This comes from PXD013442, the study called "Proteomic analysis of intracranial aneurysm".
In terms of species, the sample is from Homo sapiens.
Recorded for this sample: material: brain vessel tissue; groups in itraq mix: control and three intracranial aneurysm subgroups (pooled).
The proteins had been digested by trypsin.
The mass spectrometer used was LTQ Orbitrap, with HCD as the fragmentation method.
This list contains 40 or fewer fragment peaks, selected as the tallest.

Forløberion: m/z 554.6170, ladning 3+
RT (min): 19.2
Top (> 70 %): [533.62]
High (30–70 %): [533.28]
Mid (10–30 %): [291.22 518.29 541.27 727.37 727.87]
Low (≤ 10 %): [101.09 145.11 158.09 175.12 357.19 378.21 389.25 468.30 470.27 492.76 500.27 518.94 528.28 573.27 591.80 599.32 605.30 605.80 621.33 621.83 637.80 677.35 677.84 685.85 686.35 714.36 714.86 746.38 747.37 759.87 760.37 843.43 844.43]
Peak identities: y1 at 175.12 | y3 at 389.25 | y4 at 518.29 | y7 at 746.38 | y8 at 843.43 | y9^2+ at 500.27 | y11^2+ at 621.33 | y12^2+ at 685.85 | y1-NH3 at 158.09 | b2-CH4SO at 357.19 | b3-CH4SO at 470.27 | b4-CH4SO at 599.32 | p-CH4SO^3+ at 533.28 | tag ion at 145.11
Hits:
  [iTRAQ4plex]-M[Oxidation]ELERPGGNEITR - very high
Modifications: an iTRAQ 4-plex tag on the N-terminus and oxidation on M1 | Monoisotopic mass: 1660.8325 Da | Precursor error: -2.0 ppm | Share of listed intensity explained: 32% | Bonds covered: 8 of 12 | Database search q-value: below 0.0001